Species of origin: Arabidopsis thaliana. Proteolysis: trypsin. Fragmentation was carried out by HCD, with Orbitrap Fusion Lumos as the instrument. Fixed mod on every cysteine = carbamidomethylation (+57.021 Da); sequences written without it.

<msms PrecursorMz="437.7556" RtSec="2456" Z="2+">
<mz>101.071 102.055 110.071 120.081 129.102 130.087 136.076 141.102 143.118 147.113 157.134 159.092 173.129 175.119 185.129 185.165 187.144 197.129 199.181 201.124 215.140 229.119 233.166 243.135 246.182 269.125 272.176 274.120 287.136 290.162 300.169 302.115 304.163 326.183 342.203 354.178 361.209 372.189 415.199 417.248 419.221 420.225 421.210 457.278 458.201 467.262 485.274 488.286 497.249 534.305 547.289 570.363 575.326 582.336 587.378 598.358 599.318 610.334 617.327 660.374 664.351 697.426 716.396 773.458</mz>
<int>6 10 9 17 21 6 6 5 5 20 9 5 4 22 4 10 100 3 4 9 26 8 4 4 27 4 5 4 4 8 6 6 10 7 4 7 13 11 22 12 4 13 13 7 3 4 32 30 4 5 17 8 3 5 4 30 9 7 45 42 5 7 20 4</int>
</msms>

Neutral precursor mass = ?
By the relation M = (m/z − 1.00728) × 2, M is 873.497 Da.

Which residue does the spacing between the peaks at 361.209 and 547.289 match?
It works out to 186.080, which fits tryptophan (W) (residue mass 186.079).

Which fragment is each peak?
| m/z | ion |
|---|---|
| 147.113 | y1 |
| 246.182 | y2 |
| 361.209 | y3 |
| 547.289 | y4 |
| 660.374 | y5 |
| 773.458 | y6 |
| 215.140 | b2 |
| 129.102 | y1-H2O |
| 130.087 | y1-NH3 |
| 197.129 | b2-H2O |
| 187.144 | a2 |
| 415.199 | internal-LWD |
| 159.092 | W immonium |

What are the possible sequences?
TLLWDVK [firm]
Looks chimeric with: KGADILVEALER, 3+, precursor 438.59. Ions: y1 175.119, y2 304.163, b4 372.189, y3 417.248, b5 485.274, y4 488.286, b6 598.358, y5 617.327, b7 697.426, y6 716.396